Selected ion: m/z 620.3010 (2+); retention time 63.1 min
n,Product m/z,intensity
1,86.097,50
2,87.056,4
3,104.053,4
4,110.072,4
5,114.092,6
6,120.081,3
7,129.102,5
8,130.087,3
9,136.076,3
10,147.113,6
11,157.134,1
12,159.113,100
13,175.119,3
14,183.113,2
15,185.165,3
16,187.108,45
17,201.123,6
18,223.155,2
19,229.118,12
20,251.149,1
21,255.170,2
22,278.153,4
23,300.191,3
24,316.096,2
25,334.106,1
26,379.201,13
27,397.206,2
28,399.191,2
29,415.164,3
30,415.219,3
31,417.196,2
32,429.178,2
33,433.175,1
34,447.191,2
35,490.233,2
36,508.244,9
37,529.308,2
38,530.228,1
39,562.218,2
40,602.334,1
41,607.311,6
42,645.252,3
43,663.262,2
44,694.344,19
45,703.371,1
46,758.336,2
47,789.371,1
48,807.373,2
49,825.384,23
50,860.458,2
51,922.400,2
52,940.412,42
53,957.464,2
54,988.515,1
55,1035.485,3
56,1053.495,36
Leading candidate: SVIDMSVETMK
Reliability: 99%
Competing matches: none close
Molecular formula: C51H90N12O19S2
Theoretical neutral mass: 1238.5887 Da
Error: -1.0 ppm
Explained intensity: 87%
Bonds covered: 9 of 10
Observed mass: 1238.587 Da
Order not shown by the fragments: S1-V2
Peak assignments: 86.097 (imm. L/I), 104.053 (imm. M), 129.102 (y1-H2O), 130.087 (y1-NH3), 147.113 (y1), 159.113 (a2), 187.108 (b2), 201.123 (int. ID-CO), 229.118 (int. ID), 278.153 (y2), 300.191 (b3), 316.096 (int. DMS-H2O), 334.106 (int. DMS), 379.201 (y3), 397.206 (b4-H2O), 415.219 (b4), 417.196 (int. SVET), 433.175 (int. DMSV), 447.191 (int. IDMS), 490.233 (y4-H2O), 508.244 (y4), 607.311 (y5), 694.344 (y6), 807.373 (y7-H2O), 825.384 (y7), 922.400 (y8-H2O), 940.412 (y8), 1035.485 (y9-H2O), 1053.495 (y9)

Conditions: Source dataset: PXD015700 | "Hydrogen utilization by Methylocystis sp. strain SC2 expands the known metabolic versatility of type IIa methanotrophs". The sample was prepared from Methylocystis hydrogenophila. Sample conditions: strain: SC2; material: cells. The protein sample was treated with trypsin for digestion. The experiment used Q Exactive as its mass spectrometer.